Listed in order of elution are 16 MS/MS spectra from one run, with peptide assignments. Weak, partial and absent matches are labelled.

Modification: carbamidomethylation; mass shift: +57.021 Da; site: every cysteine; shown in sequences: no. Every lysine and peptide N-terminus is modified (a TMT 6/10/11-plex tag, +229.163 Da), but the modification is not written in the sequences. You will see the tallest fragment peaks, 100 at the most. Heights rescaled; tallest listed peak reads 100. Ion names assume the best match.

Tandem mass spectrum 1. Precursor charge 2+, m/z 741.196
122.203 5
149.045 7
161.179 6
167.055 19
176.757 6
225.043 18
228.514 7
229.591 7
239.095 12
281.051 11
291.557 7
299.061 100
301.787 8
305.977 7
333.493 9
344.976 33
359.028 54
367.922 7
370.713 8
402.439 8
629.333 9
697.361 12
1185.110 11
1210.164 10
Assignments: none made
Suggested sequence: not identified

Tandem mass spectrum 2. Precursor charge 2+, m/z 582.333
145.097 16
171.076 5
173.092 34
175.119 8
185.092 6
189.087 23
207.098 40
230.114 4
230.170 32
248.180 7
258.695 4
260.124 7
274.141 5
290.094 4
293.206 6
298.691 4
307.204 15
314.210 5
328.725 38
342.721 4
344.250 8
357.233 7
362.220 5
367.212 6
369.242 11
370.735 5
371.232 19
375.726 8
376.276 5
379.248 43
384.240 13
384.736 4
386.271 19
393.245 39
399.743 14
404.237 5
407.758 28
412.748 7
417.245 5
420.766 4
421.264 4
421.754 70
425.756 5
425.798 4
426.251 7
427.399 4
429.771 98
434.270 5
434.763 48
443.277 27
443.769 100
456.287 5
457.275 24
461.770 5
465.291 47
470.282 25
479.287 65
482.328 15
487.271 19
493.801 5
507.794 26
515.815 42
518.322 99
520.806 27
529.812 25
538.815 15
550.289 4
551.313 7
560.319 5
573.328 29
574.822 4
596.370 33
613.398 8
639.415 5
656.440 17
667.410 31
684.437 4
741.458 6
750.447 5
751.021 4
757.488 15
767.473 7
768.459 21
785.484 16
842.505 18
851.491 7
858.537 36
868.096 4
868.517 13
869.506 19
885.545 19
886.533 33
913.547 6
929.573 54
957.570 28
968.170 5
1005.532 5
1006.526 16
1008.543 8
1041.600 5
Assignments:
| m/z | ion |
|---|---|
| 189.087 | y2-H2O |
| 207.098 | y2 |
| 230.170 | tag ion |
| 260.124 | y3-H2O |
| 274.141 | int. ATT |
| 342.721 | b4++ |
| 384.240 | b5-H2O++ |
| 384.736 | b5-NH3++ |
| 386.271 | b1 |
| 393.245 | b5++ |
| 434.763 | b6-H2O++ |
| 443.769 | b6++ |
| 470.282 | b7-H2O++ |
| 479.287 | b7++ |
| 482.328 | b2-NH3 |
| 520.806 | b8-H2O++ |
| 529.812 | b8++ |
| 573.328 | prec-H2O++ |
| 596.370 | b3-NH3 |
| 613.398 | b3 |
| 656.440 | a4 |
| 667.410 | b4-NH3 |
| 684.437 | b4 |
| 757.488 | a5 |
| 767.473 | b5-H2O |
| 768.459 | b5-NH3 |
| 785.484 | b5 |
| 858.537 | a6 |
| 868.517 | b6-H2O |
| 869.506 | b6-NH3 |
| 886.533 | b6 |
| 929.573 | a7 |
| 957.570 | b7 |
Suggested sequence: RINATTATS
Reliability: 85%
Competing matches: none of these 15%
Chemical formula: C45[13C]4H87N14[15N]O17 | Calculated monoisotopic mass: 1162.6509 Da | Explained intensity: 47% | From protein: Protein Abitram (ABITRAM, Q9NX38) | Taxon: Homo sapiens

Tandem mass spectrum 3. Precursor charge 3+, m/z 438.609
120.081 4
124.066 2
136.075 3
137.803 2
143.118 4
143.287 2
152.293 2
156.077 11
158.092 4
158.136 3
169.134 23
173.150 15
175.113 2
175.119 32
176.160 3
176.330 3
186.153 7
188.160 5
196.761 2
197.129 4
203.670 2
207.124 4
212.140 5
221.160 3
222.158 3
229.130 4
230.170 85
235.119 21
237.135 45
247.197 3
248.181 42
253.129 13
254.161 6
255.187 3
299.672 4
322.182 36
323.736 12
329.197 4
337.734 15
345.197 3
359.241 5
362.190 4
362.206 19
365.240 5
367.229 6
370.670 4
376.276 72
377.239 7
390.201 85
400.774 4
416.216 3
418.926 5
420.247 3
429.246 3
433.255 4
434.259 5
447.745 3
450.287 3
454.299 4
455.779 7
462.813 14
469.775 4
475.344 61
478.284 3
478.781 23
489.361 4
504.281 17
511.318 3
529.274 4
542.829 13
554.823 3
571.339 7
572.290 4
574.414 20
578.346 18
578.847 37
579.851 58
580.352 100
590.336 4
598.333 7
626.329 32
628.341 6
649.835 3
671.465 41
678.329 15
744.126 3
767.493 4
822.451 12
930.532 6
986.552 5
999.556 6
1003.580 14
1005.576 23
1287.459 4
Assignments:
| m/z | ion |
|---|---|
| 230.170 | tag ion |
| 322.182 | b3++ |
| 362.190 | b4-NH3++ |
| 362.206 | a1 |
| 376.276 | y1 |
| 390.201 | b1 |
| 454.299 | y6-NH3++ |
| 462.813 | y6++ |
| 469.775 | b6++ |
| 475.344 | y2 |
| 574.414 | y3 |
| 626.329 | b3-NH3 |
| 671.465 | y4 |
| 822.451 | b5-NH3 |
Suggested sequence: CPRPVVK
Reliability: 75%
Competing matches: none of these 25%

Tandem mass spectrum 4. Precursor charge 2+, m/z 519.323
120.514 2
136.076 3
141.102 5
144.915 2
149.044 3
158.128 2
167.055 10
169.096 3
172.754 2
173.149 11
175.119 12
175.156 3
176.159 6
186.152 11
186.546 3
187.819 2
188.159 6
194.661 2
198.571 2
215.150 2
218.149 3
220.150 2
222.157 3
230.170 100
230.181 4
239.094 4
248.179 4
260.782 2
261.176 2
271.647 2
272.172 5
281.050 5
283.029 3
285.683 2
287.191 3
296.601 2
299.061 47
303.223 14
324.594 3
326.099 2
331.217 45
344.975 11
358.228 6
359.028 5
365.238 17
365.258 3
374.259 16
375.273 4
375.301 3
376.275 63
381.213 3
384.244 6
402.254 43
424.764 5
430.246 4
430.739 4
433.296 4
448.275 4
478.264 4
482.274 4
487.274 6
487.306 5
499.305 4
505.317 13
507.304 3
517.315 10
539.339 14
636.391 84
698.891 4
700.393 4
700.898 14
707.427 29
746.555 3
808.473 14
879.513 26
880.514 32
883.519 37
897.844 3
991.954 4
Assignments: none made
Suggested sequence: none found

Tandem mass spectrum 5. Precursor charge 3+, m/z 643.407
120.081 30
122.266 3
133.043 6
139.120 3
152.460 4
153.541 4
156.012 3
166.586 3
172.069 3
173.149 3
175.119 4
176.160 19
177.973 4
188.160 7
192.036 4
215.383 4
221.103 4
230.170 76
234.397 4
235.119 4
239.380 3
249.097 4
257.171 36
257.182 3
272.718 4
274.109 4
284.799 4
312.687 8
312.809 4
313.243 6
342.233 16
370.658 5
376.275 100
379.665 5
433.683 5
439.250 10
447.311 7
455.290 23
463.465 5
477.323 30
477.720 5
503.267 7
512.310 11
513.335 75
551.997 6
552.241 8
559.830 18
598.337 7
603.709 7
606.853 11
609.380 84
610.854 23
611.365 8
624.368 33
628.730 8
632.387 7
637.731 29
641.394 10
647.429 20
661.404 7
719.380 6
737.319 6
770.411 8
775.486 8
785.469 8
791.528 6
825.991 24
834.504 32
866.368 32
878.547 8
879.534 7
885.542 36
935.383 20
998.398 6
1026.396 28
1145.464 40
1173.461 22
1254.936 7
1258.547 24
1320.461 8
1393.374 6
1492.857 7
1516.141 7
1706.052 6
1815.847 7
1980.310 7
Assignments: none made
Suggested sequence: no confident match

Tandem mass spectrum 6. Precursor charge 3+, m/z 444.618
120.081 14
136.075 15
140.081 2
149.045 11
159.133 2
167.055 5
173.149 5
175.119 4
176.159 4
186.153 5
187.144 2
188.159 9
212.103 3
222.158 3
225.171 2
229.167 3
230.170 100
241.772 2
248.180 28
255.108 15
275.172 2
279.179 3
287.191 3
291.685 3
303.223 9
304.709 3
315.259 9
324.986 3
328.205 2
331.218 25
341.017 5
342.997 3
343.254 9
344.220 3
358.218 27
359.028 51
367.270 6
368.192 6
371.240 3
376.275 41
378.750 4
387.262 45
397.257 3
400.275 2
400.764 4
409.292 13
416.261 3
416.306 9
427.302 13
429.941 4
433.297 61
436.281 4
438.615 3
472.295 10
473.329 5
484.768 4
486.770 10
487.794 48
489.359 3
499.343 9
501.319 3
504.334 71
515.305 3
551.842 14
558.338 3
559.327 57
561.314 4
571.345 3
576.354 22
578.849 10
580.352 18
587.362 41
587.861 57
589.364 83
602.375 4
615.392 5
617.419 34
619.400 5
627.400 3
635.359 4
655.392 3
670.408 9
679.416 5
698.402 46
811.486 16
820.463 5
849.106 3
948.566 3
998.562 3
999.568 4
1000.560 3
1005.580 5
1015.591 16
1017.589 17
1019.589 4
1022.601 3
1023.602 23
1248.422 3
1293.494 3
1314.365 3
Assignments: none made
Suggested sequence: unidentified

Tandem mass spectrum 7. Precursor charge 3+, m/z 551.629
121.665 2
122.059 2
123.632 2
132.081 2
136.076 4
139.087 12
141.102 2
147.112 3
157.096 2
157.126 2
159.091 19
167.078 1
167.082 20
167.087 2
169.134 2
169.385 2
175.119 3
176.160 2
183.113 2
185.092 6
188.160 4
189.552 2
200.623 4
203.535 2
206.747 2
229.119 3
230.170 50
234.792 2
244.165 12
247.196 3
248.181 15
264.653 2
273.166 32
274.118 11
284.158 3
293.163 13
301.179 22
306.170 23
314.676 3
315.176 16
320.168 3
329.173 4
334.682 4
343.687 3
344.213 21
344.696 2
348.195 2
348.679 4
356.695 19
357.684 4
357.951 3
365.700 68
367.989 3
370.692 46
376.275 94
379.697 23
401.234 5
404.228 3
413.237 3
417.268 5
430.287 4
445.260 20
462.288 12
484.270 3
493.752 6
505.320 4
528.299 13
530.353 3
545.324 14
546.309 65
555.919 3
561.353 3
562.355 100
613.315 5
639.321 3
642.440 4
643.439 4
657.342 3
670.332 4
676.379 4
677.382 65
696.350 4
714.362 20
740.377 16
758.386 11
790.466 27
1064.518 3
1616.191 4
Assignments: none made
Suggested sequence: unidentified

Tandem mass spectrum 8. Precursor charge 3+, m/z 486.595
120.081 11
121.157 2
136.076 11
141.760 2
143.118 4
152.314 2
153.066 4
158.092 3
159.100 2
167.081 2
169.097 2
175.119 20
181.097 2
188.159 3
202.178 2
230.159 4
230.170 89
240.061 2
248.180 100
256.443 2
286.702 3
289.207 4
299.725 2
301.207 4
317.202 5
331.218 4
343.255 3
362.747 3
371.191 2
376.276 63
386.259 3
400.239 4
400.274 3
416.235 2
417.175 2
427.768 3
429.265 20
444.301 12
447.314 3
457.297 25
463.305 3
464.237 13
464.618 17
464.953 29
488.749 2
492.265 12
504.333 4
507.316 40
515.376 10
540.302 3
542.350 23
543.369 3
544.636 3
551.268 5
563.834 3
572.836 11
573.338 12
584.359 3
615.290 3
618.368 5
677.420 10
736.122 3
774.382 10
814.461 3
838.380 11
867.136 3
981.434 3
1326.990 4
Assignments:
| m/z | ion |
|---|---|
| 230.170 | tag ion |
| 289.207 | a1 |
| 317.202 | b1 |
| 376.276 | y1 |
| 400.239 | b2-CH4SO |
| 464.237 | b2 |
| 507.316 | y2 |
| 551.268 | b3 |
| 677.420 | y4 |
| 774.382 | b6-CH4SO |
| 838.380 | b6 |
Suggested sequence: SM(ox)STEGLMK
Reliability: 90%
Chemical formula: C55[13C]8H110N12[15N]2O20S2 | Calculated monoisotopic mass: 1456.7671 Da | Explained intensity: 37% | From protein: Citrate synthase, mitochondrial (CS, O75390) | Taxon: Homo sapiens

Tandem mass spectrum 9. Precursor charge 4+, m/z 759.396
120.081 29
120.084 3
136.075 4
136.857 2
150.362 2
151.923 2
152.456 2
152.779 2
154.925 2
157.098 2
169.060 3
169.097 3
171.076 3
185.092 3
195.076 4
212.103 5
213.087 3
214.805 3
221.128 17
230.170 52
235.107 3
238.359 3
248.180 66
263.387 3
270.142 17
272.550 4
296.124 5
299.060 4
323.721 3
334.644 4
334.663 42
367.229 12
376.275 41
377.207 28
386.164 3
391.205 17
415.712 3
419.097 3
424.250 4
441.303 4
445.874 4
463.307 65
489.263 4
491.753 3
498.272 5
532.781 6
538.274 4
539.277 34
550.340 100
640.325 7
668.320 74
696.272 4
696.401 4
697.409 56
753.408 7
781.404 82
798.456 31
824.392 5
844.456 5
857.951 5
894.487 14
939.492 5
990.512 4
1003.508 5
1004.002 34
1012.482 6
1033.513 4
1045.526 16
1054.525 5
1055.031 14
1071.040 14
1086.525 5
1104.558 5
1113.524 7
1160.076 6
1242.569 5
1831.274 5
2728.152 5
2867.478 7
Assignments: none made
Suggested sequence: none found

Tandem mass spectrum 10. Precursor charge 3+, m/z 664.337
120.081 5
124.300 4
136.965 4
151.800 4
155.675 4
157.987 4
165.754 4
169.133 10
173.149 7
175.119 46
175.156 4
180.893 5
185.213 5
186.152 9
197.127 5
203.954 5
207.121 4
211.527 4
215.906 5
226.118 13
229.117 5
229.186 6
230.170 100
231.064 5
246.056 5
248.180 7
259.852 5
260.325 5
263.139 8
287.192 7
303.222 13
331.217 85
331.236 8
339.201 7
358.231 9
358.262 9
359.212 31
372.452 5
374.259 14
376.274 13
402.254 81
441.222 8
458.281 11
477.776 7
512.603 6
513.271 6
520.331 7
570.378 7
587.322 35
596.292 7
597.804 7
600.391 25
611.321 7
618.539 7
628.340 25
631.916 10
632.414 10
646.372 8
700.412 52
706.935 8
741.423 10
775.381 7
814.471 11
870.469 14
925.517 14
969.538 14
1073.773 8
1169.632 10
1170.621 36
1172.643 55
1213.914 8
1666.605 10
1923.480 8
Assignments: none made
Suggested sequence: unknown

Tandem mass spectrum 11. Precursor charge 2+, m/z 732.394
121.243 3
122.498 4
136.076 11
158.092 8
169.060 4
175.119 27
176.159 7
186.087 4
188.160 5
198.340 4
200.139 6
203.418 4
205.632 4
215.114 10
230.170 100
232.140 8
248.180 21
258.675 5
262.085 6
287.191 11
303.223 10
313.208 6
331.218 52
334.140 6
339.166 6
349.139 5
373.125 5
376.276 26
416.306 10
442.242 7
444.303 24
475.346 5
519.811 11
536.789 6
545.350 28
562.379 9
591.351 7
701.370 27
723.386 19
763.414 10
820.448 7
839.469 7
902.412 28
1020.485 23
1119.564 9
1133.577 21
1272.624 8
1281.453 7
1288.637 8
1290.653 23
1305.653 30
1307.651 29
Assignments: none made
Suggested sequence: unassigned

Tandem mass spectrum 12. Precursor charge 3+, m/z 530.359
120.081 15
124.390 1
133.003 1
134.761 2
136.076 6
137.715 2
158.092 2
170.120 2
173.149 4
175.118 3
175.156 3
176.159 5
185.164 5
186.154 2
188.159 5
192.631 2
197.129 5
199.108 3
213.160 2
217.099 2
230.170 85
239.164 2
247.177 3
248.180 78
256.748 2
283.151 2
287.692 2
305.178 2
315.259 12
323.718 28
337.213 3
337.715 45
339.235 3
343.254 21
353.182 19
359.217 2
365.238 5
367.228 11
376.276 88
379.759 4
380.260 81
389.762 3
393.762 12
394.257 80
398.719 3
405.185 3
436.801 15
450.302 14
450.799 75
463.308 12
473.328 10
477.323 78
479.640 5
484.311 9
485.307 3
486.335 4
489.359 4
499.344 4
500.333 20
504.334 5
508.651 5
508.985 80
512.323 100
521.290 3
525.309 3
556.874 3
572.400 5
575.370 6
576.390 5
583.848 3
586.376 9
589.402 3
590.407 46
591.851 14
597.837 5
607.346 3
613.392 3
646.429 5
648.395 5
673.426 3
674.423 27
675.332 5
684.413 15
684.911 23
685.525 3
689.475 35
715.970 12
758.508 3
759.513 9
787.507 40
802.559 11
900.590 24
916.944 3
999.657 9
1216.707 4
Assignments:
| m/z | ion |
|---|---|
| 230.170 | tag ion |
| 359.217 | b1 |
| 376.276 | y1 |
| 450.799 | b4++ |
| 489.359 | y2 |
| 500.333 | b5++ |
| 572.400 | y3-H2O |
| 590.407 | y3 |
| 689.475 | y4 |
| 900.590 | b4 |
| 999.657 | b5 |
Suggested sequence: ELAKVTIK
Reliability: 65%
Competing matches: none of these 35%

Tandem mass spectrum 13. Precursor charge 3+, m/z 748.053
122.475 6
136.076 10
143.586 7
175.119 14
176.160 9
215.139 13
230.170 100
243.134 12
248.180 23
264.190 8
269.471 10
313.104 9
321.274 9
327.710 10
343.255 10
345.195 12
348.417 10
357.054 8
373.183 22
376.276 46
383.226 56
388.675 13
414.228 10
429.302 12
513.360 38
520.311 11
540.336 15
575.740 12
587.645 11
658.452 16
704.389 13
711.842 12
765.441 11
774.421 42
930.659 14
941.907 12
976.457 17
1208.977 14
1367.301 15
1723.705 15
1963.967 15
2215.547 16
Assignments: none made
Suggested sequence: unknown

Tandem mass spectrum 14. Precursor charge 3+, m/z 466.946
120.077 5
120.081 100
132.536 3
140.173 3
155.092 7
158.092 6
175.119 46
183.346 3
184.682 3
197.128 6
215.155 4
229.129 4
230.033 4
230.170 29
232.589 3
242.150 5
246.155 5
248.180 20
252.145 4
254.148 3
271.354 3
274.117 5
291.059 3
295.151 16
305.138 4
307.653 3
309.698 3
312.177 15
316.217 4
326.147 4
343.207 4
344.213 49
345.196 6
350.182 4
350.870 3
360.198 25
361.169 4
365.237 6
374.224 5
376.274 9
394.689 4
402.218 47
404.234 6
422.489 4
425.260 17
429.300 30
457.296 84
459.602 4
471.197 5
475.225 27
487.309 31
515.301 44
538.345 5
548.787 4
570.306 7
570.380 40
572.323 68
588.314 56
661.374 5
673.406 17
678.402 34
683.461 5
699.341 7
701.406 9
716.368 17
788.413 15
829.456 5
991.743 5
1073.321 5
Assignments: none made
Suggested sequence: unassigned

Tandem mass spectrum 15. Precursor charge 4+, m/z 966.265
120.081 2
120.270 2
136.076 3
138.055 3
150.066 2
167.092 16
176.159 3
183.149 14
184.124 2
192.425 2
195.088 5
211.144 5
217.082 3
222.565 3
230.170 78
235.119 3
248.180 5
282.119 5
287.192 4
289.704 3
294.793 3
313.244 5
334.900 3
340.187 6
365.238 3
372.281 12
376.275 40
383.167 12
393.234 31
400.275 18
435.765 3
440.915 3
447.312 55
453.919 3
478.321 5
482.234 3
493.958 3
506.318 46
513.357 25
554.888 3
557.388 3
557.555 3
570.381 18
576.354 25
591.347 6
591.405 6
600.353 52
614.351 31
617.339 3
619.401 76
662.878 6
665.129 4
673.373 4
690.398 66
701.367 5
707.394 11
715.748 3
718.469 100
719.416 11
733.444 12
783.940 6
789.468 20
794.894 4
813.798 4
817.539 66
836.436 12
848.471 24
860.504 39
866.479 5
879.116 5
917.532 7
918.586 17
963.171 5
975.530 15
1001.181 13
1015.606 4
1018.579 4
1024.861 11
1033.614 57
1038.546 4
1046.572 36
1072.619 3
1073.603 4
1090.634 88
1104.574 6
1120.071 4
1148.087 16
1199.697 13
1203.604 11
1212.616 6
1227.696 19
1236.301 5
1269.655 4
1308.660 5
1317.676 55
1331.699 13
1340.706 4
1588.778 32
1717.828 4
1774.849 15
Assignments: none made
Suggested sequence: unknown

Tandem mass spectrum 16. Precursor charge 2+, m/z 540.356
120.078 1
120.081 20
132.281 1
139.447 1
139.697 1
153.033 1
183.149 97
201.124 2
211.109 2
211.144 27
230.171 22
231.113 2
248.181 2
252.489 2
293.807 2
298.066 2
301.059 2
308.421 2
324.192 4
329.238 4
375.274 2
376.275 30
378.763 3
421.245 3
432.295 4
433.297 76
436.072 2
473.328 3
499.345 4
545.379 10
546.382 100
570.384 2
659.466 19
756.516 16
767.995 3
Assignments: none made
Suggested sequence: unassigned

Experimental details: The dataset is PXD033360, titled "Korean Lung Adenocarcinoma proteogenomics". The analysed material came from Homo sapiens. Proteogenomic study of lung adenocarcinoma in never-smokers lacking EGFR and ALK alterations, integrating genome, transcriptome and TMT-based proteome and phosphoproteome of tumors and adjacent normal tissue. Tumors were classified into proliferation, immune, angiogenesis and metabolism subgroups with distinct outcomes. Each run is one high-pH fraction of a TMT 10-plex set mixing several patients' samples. Experimental condition: material: lung tissue; clinical group: never-smoker lung adenocarcinoma without EGFR or ALK alteration; extract: tryptic peptides, high-pH reversed-phase fraction, global proteome; fraction: 12. Protease: trypsin. Acquired on Q Exactive with HCD.